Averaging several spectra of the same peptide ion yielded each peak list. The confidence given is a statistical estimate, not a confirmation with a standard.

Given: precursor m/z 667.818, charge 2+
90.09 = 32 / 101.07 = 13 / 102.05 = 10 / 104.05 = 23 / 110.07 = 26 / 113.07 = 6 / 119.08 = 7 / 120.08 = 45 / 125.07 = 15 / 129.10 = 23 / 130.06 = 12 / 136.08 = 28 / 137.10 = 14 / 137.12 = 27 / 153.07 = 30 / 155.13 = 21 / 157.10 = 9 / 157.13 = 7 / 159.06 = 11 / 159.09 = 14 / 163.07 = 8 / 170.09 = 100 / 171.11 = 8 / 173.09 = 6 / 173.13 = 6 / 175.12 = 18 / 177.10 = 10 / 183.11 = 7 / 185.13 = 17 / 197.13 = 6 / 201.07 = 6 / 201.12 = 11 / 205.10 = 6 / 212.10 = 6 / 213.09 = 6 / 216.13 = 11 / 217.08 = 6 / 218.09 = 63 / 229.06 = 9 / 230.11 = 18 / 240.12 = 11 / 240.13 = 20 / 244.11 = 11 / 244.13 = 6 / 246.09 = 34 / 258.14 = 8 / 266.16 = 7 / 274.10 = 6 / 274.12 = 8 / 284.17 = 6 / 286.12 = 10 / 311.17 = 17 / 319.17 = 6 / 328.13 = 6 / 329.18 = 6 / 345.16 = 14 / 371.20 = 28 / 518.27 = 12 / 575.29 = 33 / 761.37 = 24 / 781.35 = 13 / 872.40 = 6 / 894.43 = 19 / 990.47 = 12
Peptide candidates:
1. NMVTQWGFSEK(+8) - 0.99
Modified residues: a heavy SILAC label on K11
Elemental formula: C53[13C]6H87N13[15N]2O18S
Calculated mass: 1333.6216 Da
Share of listed intensity explained: 42%
Backbone bonds with an ion: 8 of 10
Protein's organism: Escherichia coli
Order taken from the database: N1-M2, T4-Q5
What each peak is: 155.13 y1; 284.17 y2; 371.20 y3; 518.27 y4; 575.29 y5; 761.37 y6; 990.47 y8; 246.09 b2; 345.16 b3; 137.12 y1-H2O; 266.16 y2-H2O; 872.40 y7-NH3; 229.06 b2-NH3; 328.13 b3-NH3; 218.09 a2; 311.17 int. VTQ-H2O; 329.18 int. VTQ; 101.07 imm(Q); 102.05 imm(E); 104.05 imm(M); 120.08 imm(F); 159.09 imm(W)

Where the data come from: Source species: Escherichia coli. The peptide ions were fragmented by HCD.